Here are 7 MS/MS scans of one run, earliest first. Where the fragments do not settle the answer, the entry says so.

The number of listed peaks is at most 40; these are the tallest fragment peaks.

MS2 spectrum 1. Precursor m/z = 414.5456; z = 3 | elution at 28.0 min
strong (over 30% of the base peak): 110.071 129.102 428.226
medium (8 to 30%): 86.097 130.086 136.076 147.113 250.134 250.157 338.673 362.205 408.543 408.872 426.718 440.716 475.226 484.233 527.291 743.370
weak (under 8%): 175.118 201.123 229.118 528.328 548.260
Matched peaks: H immonium = 110.071, a2 = 129.102, y1-NH3 = 130.086, y1 = 147.113, int(VT) = 201.123, y4^2 = 250.134, y3 = 362.205, precursor-H2O^3 = 408.543, precursor-NH3^3 = 408.872, b4 = 428.226, b8^2 = 440.716, b9-H2O^2 = 475.226, b9^2 = 484.233, b5 = 527.291, b10^2 = 548.260, b7 = 743.370
Top hit: GVRDVTDHSQK (prob. 0.99)
Protein: Fe/S biogenesis protein NfuA (nfuA, Q88KB2)

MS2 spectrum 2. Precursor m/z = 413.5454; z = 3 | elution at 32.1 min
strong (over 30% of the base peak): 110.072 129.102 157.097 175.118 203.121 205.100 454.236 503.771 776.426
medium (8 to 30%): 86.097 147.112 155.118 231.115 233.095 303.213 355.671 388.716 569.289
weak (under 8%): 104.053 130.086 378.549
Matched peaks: M immonium = 104.053, y1 = 175.118, int(MV-CO) = 203.121, a2 = 205.100, int(MV) = 231.115, b2 = 233.095, y2 = 303.213, y6^2 = 388.716, y7^2 = 454.236, y8^2 = 503.771, y9^2 = 569.289, y6 = 776.426
Top hit: TMVMSEKEKR (prob. 0.99)
Protein: ATP-dependent zinc metalloprotease FtsH (ftsH, Q88DV1)

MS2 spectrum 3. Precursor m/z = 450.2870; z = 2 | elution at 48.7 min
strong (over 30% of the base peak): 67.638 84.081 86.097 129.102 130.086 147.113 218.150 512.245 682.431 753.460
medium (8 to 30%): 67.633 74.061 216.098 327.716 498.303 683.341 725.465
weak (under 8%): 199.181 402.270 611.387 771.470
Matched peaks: K-NH3 immonium = 84.081, L/I immonium = 86.097, y1-H2O = 129.102, y1-NH3 = 130.086, y1 = 147.113, a2 = 199.181, y2 = 218.150, y4 = 402.270, b4 = 498.303, b5 = 611.387, b6 = 682.431, a7 = 725.465, b7 = 753.460
Top hit: LIRDIAAK (prob. 0.70); LVRELAAK (prob. 0.05)
The evidence is split between these peptides.

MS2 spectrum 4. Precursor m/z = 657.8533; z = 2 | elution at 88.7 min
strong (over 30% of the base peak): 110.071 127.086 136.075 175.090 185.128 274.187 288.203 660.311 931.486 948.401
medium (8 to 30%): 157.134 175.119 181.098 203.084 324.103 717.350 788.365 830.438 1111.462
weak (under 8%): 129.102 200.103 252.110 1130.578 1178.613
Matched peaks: a2 = 157.134, y1 = 175.119, b2 = 185.128, y2 = 274.187, y6 = 717.350, y7 = 830.438, y8 = 931.486, y10 = 1130.578
Top hit: IAAQTLEQADVR (prob. 0.99)
Protein: histidine kinase (gacS, Q88MC3)

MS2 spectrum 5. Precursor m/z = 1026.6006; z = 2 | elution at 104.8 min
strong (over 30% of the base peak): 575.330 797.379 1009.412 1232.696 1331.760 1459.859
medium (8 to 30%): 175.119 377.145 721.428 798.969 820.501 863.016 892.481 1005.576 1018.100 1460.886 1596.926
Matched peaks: y1 = 175.119, b5-H2O = 575.330, b6 = 721.428, y14^2 = 798.969, b7 = 820.501, y15^2 = 863.016, y8 = 892.481, y9 = 1005.576, precursor-NH3^2 = 1018.100, y11 = 1232.696, y12 = 1331.760, y13 = 1459.859, y14 = 1596.926
Top hit: IVDKHKVNILYTAPTAIR (prob. 0.90)
Protein: Acetyl-coenzyme A synthetase 1 (acsA1, Q88EH6)

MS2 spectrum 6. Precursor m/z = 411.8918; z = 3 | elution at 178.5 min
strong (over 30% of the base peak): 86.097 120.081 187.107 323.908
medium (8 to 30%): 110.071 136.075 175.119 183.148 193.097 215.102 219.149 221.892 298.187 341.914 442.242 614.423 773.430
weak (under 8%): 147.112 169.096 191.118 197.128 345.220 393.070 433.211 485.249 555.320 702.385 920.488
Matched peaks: L/I immonium = 86.097, H immonium = 110.071, F immonium = 120.081, y1 = 147.112, a2 = 187.107, b2 = 215.102, y4 = 442.242, y5 = 555.320, y6 = 702.385, y7 = 773.430, y8 = 920.488
Top hit: VDVFAFIGTHK (prob. 0.99)
Protein: Glyceraldehyde-3-phosphate dehydrogenase (PP_3443, Q88HB7)

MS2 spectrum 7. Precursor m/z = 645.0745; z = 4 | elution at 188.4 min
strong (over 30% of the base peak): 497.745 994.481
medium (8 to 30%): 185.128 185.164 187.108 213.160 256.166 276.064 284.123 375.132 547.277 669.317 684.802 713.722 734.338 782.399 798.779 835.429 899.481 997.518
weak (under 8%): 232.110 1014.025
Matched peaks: a2 = 185.164, b2 = 213.160, int(DC[+57.0215]) = 276.064, int(VDC[+57.0215]) = 375.132, y8^2 = 497.745, y9^2 = 547.277, y5 = 669.317, y11^2 = 684.802, y12^2 = 734.338, y6 = 782.399, y8 = 994.481, b9 = 997.518
Top hit: IVLQLDGEEIVDC[+57.0215]VPDIGYHHR (prob. 0.90)
Protein: NADH-quinone oxidoreductase subunit C/D (nuoC, Q88FH5)

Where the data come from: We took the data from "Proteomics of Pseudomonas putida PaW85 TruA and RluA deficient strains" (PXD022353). Sample: Pseudomonas putida KT2440. Sample details: strain: PaW85 (KT2440 isogenic); material: whole cells; genotype: truA deletion; medium: M9 glucose + casamino acids; time: mid-log phase. Protease for the digest: trypsin. Acquired on LTQ Orbitrap XL.